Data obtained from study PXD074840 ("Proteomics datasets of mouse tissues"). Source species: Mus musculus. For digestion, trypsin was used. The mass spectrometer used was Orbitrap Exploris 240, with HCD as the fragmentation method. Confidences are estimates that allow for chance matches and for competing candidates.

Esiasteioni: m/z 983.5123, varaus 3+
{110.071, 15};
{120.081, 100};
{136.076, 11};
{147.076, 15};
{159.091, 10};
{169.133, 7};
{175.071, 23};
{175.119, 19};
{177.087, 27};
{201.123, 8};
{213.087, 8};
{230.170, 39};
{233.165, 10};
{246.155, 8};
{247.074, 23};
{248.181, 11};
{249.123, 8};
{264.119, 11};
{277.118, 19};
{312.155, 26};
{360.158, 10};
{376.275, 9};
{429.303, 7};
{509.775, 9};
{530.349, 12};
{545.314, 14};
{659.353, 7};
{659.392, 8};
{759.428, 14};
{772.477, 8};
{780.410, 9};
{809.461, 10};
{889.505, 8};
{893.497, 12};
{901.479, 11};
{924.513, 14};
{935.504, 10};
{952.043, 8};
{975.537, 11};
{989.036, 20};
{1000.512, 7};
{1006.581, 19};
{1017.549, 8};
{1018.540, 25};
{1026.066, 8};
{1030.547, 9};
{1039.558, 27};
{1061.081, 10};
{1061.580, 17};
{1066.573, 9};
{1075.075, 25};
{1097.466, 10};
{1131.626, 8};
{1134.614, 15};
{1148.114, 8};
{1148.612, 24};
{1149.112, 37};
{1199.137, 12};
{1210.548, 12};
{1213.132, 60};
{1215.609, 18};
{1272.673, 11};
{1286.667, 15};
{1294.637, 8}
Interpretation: MDLTAK[+229.1629]ELTEEK[+229.1629]ETAFEFLSSA
Est. probability: 99%
Bonds covered: 14 of 21; Source protein: Malate dehydrogenase, cytoplasmic (Mdh1, P14152); Measured neutral mass: 2947.515 Da
Peak identities:
120.081  imm. F
147.076  int SS-CO
175.071  int SS
177.087  y2
201.123  int LS
230.170  tag ion
247.074  b2
249.123  int FE-CO
264.119  y3
277.118  int FE
360.158  b3
429.303  int AK[+229.1629]
509.775  b7++
530.349  int TAK[+229.1629]
659.392  int TAK[+229.1629]E
889.505  b6
924.513  b12++
989.036  b13++
1018.540  b7
1030.547  b14-H2O++
1039.558  b14++
1075.075  b15++
1131.626  b8
1148.612  b16++
1149.112  b16++ isotope
1213.132  b17++
1286.667  b18++